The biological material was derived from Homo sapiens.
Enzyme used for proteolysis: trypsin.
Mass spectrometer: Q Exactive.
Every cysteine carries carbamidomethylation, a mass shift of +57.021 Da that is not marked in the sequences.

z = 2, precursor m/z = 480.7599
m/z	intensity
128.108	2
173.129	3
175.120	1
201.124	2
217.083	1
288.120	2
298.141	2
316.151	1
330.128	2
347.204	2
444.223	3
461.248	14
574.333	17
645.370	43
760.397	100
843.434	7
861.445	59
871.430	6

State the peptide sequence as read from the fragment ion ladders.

The 2+ precursor at m/z 480.7599 corresponds to a neutral mass of 959.505 Da.

y-ion series, C-terminus onward, starting at 19.018 (water plus a proton):
y1 175.120: +156.102 = R
y3 347.204: +172.084 = possibly A + T (order not shown)
y4 461.248: +114.044 = N
y5 574.333: +113.085 = L/I
y6 645.370: +71.037 = A
y7 760.397: +115.027 = D
y8 861.445: +101.048 = T
Step from the final y ion to the whole peptide (MH+): 99.07 = V

Beginning at a proton (1.007), read the b ions from the N-terminus:
b2 201.124: +200.117 = possibly L/I + S, or T + V (order not shown)
b3 316.151: +115.027 = D

Combined: VTDALN(172.084 Da)R. These steps give only the mass of each gap. L = Leu or Ile.

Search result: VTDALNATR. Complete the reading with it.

172.084: AT, 172.085 by calculation
The whole peptide comes to 959.504 Da, against 959.505 measured.

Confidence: secure, 99%
Matched peaks: 760.397 y7, 861.445 y8, 645.370 y6, 574.333 y5, 461.248 y4, 843.434 y8-18, 173.129 a2, 444.223 y4-17, 201.124 b2, 288.120 internal TDA, 298.141 b3-18, 347.204 y3, 175.120 y1, 316.151 b3, 217.083 internal TD